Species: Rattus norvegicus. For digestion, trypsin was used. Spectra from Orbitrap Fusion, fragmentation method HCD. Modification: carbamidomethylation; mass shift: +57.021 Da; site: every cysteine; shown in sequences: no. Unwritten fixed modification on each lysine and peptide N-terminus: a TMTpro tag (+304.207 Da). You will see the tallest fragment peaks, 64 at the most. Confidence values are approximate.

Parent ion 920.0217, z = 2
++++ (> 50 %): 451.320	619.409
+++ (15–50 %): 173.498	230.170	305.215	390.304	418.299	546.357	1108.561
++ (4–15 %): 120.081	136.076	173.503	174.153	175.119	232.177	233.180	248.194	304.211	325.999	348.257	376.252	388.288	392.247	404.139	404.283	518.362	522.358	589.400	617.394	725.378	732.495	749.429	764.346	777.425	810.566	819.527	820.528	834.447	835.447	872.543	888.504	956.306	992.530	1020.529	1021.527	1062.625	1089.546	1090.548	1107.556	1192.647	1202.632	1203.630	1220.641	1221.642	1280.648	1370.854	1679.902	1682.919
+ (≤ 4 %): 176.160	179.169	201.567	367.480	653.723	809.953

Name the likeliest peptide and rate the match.
LQACGWSLPAK
Confidence in the match: 99%

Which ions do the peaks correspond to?
305.215 whole tag | 390.304 a1 | 404.139 int. CGW | 418.299 b1 | 451.320 y1 | 518.362 a2 | 522.358 y2 | 546.357 b2 | 589.400 a3 | 617.394 b3 | 619.409 y3 | 732.495 y4 | 749.429 a4 | 777.425 b4 | 819.527 y5 | 834.447 b5 | 992.530 a6 | 1020.529 b6 | 1062.625 y7 | 1089.546 b7-H2O | 1107.556 b7 | 1192.647 a8 | 1202.632 b8-H2O | 1203.630 b8-H2O isotope | 1220.641 b8